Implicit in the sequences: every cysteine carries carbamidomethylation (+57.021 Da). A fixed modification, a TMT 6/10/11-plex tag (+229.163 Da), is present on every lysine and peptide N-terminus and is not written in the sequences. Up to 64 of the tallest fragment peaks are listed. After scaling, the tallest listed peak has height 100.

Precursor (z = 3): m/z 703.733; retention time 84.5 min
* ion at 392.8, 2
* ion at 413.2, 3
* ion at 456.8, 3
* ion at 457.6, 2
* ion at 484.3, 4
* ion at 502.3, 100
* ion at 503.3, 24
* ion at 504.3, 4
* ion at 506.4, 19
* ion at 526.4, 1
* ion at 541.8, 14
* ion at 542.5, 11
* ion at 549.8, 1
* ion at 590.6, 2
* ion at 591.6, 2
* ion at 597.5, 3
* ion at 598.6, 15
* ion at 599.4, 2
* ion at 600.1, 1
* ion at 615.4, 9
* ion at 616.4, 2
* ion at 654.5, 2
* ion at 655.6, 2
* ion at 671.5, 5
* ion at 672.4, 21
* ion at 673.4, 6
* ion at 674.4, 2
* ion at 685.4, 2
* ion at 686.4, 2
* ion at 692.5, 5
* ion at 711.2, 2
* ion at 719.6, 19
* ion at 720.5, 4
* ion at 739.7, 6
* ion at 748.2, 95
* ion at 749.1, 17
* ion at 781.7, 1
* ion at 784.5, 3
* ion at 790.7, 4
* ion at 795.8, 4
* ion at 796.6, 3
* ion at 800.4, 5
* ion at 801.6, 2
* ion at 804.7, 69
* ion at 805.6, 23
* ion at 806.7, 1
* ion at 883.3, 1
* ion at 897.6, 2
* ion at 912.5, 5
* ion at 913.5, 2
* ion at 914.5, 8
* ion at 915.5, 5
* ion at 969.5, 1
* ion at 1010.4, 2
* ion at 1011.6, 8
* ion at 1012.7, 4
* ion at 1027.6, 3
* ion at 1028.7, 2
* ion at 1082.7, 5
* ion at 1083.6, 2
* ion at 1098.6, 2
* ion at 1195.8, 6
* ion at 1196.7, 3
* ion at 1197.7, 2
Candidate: VNEVLQVAINQGLPTER
Estimated probability: 0.99
Alternative assignments: nothing close
Calculated monoisotopic mass: 2108.1793 Da | Backbone bonds with an ion: 10 of 16 | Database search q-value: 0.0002 | Neutral mass: 2108.177 Da
Identified fragments: 484.3 y4-H2O, 502.3 y4, 503.3 y4 M+1, 506.4 b7(2+), 541.8 b8(2+), 598.6 b9(2+), 615.4 y5, 616.4 y5 M+1, 655.6 b10(2+), 671.5 b4, 672.4 y6, 673.4 y6 M+1, 719.6 b11(2+), 748.2 b12(2+), 784.5 b5, 800.4 y7, 801.6 y7 M+1, 804.7 b13(2+), 912.5 b6, 913.5 b6 M+1, 914.5 y8, 915.5 y8 M+1, 1011.6 b7, 1012.7 b7 M+1, 1027.6 y9, 1028.7 y9 M+1, 1082.7 b8, 1083.6 b8 M+1, 1098.6 y10, 1195.8 b9, 1196.7 b9 M+1

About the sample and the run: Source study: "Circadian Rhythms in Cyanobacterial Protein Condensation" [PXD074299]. Sample source (organism): Synechococcus elongatus PCC 7942 = FACHB-805. Sample details: strain: PCC 7942; time: dawn; extract: soluble supernatant fraction. Cleavage enzyme: trypsin. Mass spectrometer: Orbitrap Fusion Lumos. Fragmentation method: CID. Fragments were measured at unit resolution, so match them within 0.5 m/z.